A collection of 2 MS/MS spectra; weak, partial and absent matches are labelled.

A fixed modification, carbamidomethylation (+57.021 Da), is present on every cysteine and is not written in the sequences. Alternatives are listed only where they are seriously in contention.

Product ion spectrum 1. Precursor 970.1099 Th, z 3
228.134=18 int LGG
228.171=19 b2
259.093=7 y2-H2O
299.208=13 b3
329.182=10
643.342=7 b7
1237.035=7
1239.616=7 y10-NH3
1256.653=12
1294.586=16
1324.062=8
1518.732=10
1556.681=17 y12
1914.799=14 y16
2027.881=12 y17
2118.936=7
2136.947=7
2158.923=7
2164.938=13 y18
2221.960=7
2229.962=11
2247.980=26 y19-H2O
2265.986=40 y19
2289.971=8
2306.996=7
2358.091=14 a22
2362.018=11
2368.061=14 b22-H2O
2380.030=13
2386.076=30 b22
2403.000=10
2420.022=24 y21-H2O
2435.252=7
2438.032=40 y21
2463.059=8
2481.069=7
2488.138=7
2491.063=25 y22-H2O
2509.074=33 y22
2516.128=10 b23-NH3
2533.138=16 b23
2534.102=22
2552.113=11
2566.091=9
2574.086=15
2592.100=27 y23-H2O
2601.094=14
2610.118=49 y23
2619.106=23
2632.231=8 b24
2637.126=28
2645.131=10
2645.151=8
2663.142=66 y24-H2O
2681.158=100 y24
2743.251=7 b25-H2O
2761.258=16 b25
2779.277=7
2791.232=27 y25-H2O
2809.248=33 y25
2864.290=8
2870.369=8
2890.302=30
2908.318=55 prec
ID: VKATAGDTHLGGEDFDNRLVNHFVEE with a calcium ion in place of two protons (+37.947 Da); the site is not settled [fairly high]
Protein match: Heat shock 70 kDa protein 1A (HSPA1A, P0DMV8) | Protein positions: 219-244 | Taxon: Homo sapiens | Measured neutral mass: 2907.308 Da

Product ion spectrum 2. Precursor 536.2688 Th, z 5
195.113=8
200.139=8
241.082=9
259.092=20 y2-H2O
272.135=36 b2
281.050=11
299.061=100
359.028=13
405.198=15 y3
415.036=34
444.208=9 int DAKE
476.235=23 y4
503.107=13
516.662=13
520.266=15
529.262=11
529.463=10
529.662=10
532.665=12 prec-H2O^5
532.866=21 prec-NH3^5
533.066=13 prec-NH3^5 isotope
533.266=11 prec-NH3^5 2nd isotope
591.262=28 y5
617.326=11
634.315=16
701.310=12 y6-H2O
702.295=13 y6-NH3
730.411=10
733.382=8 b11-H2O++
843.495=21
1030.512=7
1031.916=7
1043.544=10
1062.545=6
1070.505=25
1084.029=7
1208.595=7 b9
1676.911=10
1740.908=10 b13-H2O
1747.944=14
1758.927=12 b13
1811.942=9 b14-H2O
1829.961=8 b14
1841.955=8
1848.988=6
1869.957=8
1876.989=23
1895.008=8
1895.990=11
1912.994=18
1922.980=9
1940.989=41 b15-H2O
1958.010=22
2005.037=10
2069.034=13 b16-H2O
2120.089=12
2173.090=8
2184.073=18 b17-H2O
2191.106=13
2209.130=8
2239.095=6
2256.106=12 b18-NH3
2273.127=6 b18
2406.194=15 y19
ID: RDRRIYANM[+31.9898]FKKFAEQDAKEE [very low]
Measured neutral mass: 2676.308 Da

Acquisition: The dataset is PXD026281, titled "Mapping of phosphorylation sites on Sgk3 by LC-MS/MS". Biological source: Homo sapiens. The study maps phosphorylation sites on recombinant human Sgk3 kinase purified from two expression hosts, insect Sf9 cells and human HEK 293T cells, to check stimulation loop, turn motif and hydrophobic motif phosphorylation. Each purified protein was digested with GluC and analysed by LC-MS/MS. Conditions of this sample: strain: HEK 293T cells (expression host); material: purified recombinant Sgk3 protein; extract: GluC digest. The digest was prepared with Glu-C. Note that the instrument was Q Exactive. Fragment m/z values are singly charged equivalents where a charge could be assigned, and as recorded otherwise.